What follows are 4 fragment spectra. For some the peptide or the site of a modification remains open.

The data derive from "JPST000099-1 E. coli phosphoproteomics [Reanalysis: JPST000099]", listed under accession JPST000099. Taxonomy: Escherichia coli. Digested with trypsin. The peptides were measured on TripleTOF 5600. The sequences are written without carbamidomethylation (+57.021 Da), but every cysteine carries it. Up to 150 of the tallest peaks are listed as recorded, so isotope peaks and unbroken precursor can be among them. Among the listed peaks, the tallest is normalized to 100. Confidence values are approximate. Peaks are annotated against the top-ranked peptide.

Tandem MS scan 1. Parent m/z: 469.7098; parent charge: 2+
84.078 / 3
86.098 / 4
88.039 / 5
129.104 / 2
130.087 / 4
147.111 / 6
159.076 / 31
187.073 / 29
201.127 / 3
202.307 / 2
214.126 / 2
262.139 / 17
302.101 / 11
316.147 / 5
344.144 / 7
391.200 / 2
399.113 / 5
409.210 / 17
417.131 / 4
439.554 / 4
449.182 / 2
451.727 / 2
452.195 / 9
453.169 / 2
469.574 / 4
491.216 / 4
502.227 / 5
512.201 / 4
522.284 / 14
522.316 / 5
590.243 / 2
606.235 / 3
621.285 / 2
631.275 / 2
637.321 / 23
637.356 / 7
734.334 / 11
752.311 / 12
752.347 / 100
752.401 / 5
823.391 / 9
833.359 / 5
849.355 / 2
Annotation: 752.347 y6, 159.076 a2, 187.073 b2, 637.321 y5, 262.139 y2, 409.210 y3, 522.284 y4, 302.101 b3, 734.334 y6-H2O, 823.391 y7, 344.144 int DDL, 147.111 y1, 399.113 b4-H2O, 88.039 a1, 512.201 b5-H2O, 86.098 imm(L/I), 130.087 y1-NH3, 417.131 b4, 491.216 int DDLF, 129.104 y1-H2O, 391.200 y3-H2O
Leading candidate: DADDLFDK
How sure: very strong, 99%
Chemical formula: C40H59N9O17
Intensity explained: 78%
Bonds covered: 7 of 7

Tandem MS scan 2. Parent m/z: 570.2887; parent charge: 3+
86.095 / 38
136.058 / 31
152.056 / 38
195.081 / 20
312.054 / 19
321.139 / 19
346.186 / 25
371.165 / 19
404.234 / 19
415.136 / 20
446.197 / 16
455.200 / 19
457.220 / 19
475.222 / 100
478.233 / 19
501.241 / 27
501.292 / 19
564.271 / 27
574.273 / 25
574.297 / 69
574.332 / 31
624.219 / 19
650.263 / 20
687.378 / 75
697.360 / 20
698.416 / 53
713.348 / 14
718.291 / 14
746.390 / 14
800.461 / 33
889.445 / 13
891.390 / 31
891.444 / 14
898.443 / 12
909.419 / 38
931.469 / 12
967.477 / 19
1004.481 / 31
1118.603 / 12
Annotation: 475.222 y4, 687.378 y6, 574.297 y5, 86.095 imm(L/I), 800.461 y7, 891.390 b9-H2O, 1004.481 b10-H2O, 346.186 y3, 478.233 b4, 457.220 y4-H2O
Leading candidate: TQFTGDTASLLVENGR
How sure: strong, 90%
Chemical formula: C72H117N21O27
Intensity explained: 41%
Bonds covered: 6 of 15

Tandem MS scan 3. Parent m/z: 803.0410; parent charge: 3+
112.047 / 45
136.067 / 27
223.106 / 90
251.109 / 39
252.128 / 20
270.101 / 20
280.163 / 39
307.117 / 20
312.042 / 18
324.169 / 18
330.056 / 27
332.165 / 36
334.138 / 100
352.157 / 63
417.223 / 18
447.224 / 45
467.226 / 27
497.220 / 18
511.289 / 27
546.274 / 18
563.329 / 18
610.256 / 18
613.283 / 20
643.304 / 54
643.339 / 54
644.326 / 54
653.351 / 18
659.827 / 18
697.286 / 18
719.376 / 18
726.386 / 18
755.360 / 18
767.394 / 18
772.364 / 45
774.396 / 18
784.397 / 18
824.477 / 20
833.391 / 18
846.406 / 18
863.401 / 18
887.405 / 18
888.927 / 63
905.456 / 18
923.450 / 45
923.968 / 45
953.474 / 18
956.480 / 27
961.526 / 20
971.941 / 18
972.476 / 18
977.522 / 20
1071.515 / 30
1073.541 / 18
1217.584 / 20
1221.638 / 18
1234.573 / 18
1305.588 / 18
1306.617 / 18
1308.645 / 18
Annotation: 334.138 b3-H2O, 223.106 a2, 352.157 b3, 772.364 y6, 447.224 b4-H2O, 1071.515 y9, 956.480 y8, 497.220 int PHFD, 546.274 y4, 971.941 y16++, 1234.573 y10, 1305.588 y11
Leading candidate: SYTLPSLPY[+79.9663]AYDALEPHFDK
How sure: weak, 60%
Runners-up: SYTLPS[+79.9663]LPYAYDALEPHFDK (very weak, 20%)

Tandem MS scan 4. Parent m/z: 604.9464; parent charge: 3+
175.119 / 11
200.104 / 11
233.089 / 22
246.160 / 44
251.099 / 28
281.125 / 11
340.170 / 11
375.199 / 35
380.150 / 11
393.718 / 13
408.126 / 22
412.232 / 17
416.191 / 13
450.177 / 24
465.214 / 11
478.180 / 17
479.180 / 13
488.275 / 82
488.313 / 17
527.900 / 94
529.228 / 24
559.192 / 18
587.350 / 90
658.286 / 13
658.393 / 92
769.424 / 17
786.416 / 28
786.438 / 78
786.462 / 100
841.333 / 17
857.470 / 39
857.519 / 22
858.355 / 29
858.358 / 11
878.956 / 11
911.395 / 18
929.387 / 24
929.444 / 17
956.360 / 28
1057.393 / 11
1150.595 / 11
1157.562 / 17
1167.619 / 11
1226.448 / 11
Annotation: 658.393 y6, 587.350 y5, 488.275 y4, 786.438 y7, 246.160 y2, 857.470 y8, 375.199 y3, 251.099 a2, 929.387 b9-H3PO4, 769.424 y7-NH3, 175.119 y1, 200.104 int AQ, 380.150 a3, 858.358 b8-H3PO4, 1226.448 b11
Leading candidate: YDEAPS[+79.9663]NVAQAVIEAR
How sure: strong, 90%
Chemical formula: C74H118N21O30P
Intensity explained: 47%
Bonds covered: 8 of 15